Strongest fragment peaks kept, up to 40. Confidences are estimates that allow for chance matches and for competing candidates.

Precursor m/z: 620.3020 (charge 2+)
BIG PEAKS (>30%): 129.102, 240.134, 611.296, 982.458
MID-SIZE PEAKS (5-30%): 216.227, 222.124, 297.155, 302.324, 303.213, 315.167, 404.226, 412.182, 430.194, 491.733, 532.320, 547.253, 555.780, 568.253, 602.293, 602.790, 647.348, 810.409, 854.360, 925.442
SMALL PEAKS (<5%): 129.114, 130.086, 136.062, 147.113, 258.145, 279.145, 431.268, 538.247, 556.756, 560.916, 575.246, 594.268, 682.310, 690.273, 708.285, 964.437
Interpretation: EKGDYDTQRK
How sure: 0.99
Modifications: none; Formula: C51H82N16O20; Calculated monoisotopic mass: 1238.5891 Da; Error: +0.3 ppm; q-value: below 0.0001; Protein match: Carbamate kinase (QR46_2054, A0A132NV88); Location: 62-71; Protein's organism: Giardia duodenalis
Explained peaks:
147.113: y1
303.213: y2
431.268: y3
532.320: y4
647.348: y5
810.409: y6
925.442: y7
982.458: y8
491.733: y8(2+)
555.780: y9(2+)
258.145: b2
315.167: b3
430.194: b4
708.285: b6
547.253: b9(2+)
129.102: y1-H2O
130.086: y1-NH3
240.134: b2-H2O
297.155: b3-H2O
412.182: b4-H2O
575.246: b5-H2O
690.273: b6-H2O
538.247: b9-H2O(2+)
611.296: p-H2O(2+)
129.114: immonium R

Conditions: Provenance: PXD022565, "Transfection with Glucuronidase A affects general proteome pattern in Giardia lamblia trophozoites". This sample is of Giardia duodenalis assemblage B origin. Trophozoite pellets lysed in 8 M urea, reduced, alkylated, acetone precipitated, trypsin digested; 500 ng injected in triplicate on EASY-nLC 1000 C18 60 min gradient, Q Exactive HF, top-15 data-dependent acquisition. The sample: strain: WBC6; material: trophozoites; genotype: wild type (untransfected); medium: modified TYI-S-33. The enzyme used for digestion was trypsin. Acquired on Q Exactive HF with HCD.